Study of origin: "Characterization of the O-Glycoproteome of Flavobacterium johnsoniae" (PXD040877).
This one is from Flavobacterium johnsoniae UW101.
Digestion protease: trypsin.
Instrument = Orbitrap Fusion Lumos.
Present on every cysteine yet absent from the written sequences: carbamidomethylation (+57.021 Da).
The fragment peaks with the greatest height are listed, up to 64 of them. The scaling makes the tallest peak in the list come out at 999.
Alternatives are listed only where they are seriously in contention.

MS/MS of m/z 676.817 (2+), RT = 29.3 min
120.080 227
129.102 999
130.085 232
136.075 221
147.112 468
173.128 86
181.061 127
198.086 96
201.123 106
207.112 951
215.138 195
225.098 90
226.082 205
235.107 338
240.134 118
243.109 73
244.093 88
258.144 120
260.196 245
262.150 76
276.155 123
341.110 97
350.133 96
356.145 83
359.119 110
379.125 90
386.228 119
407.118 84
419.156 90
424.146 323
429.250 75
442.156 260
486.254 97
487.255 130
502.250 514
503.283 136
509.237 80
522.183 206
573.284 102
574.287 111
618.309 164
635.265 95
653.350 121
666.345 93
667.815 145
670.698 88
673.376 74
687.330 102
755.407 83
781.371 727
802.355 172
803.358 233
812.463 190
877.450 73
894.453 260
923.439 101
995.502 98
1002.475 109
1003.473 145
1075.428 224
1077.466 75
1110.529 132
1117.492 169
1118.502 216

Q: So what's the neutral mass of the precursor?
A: 1351.619 Da, where the mass equals 2 times (m/z − 1.00728).

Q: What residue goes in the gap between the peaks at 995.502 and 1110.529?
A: The spacing comes out at 115.027. That corresponds to aspartate (D), residue mass 115.027.

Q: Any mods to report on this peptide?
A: Modifications to report: none.

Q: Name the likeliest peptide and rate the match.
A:
#1 QNDTIYDQDIK, probability 99%

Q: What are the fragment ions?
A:
y1 +K	147.112
y2 +I	260.196
y4 +QD	503.283
y5 +D	618.309
y6 +Y	781.371
y7 +I	894.453
y8 +T	995.502
y9 +D	1110.529
b2 +QN	243.109
y1-H2O	129.102
y1-NH3	130.085
y4-NH3	486.254
b2-H2O	225.098
b2-NH3	226.082
b3-NH3	341.110
b4-NH3	442.156
b9-H2O	1075.428
precursor-H2O(2+)	667.815
internal DQD	359.119
internal YDQD	522.183
imm Y	136.075

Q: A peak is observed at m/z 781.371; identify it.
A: The peak at m/z 781.371 comes from y6, that is, the last 6 residues (YDQDIK), charge 1+.

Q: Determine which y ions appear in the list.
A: y1, y2, y4, y5, y6, y7, y8 and y9.

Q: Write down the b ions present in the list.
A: b2.